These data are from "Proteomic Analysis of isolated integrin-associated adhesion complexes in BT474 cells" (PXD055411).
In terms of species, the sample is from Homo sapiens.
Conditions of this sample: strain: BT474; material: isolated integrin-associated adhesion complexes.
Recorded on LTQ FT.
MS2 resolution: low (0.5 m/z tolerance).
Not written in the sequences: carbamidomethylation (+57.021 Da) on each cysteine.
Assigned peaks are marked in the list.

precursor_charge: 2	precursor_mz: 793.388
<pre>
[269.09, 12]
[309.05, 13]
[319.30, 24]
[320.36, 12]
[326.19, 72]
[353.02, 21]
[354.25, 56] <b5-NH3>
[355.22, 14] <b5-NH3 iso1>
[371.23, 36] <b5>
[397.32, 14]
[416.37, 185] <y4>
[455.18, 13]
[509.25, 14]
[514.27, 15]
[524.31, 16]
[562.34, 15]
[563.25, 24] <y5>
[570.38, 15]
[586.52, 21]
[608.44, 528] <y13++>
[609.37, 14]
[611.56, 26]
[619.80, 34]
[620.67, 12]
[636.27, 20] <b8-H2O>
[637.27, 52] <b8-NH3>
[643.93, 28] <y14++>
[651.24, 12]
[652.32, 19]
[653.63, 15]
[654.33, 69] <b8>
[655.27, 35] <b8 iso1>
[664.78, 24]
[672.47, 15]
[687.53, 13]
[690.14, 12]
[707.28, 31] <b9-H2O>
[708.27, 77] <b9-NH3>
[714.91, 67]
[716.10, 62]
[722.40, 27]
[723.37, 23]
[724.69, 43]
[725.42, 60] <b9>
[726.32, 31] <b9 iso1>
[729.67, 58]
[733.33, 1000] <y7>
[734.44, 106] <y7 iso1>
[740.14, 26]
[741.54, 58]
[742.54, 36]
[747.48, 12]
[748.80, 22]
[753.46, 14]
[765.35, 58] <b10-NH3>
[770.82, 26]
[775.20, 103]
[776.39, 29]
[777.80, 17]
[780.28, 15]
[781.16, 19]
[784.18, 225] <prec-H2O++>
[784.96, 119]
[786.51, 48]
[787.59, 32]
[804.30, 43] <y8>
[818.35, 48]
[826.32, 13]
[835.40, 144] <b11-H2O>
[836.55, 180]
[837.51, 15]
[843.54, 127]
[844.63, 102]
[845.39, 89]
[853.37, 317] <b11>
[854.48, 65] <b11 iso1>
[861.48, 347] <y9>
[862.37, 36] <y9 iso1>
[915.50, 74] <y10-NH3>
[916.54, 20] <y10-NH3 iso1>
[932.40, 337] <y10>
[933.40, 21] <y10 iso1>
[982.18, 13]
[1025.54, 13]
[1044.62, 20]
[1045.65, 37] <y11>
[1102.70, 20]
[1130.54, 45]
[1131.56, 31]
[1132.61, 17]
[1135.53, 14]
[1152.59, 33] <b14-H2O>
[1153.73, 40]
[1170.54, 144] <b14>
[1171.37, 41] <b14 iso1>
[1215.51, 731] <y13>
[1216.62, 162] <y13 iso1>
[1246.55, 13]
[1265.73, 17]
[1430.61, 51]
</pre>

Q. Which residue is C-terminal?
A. R, that is, arginine.

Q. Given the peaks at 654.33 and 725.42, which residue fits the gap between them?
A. Measured gap 71.09 versus residue mass 71.04: a match to alanine (A).

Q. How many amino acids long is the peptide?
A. Number of residues: 18.

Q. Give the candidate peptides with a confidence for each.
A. GANGAP[+15.9949]GIAGAP[+15.9949]GFP[+15.9949]GAR (almost certain)

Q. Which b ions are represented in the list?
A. b5, b8, b9, b11 and b14.

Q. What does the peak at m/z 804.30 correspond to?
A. Peak m/z 804.30 -> y8: the last 8 residues (APGFPGAR), charge 1+.